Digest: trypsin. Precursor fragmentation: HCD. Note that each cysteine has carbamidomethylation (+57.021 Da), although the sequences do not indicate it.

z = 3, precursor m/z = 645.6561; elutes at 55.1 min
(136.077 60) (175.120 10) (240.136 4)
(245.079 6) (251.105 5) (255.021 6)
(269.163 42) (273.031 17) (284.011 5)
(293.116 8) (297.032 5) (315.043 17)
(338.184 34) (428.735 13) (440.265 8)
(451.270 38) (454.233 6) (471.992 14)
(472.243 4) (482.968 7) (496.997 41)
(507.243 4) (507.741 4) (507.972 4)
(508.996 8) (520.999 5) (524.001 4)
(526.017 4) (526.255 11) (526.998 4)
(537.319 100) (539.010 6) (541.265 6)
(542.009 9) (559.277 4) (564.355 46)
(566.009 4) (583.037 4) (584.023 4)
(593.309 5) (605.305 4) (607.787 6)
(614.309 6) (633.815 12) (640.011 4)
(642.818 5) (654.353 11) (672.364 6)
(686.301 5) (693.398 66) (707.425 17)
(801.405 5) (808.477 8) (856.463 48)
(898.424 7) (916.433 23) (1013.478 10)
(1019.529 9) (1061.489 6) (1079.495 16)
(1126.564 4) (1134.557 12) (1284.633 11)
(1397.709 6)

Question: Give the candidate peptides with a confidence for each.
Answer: EKN[+0.9840]VSIEDYYELLYR
Est. probability: 99%

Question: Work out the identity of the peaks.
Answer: imm(Y) (136.08), y1 (175.12), b2-H2O (240.14), int(ED) (245.08), int(YE) (293.12), y2 (338.18), y6++ (428.74), y3 (451.27), b4-H2O (454.23), b4 (472.24), b5-H2O (541.27), b5 (559.28), y4 (564.36), b6-H2O (654.35), b6 (672.36), b11++ (686.30), y5 (693.40), b7 (801.41), y6 (856.46), b8-H2O (898.42), b8 (916.43), y7 (1019.53), b9-H2O (1061.49), b9 (1079.50), y8 (1134.56)

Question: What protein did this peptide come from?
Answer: Interleukin-22 receptor subunit alpha-2 (IL22RA2, Q969J5), residues 190 to 204.

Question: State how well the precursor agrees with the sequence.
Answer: Compared with the calculated m/z (645.6509), the error amounts to +8.0 ppm.

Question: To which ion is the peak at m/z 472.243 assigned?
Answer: At m/z 472.243 the ion is b4, which denotes the first 4 residues (EKNV), charge 1+.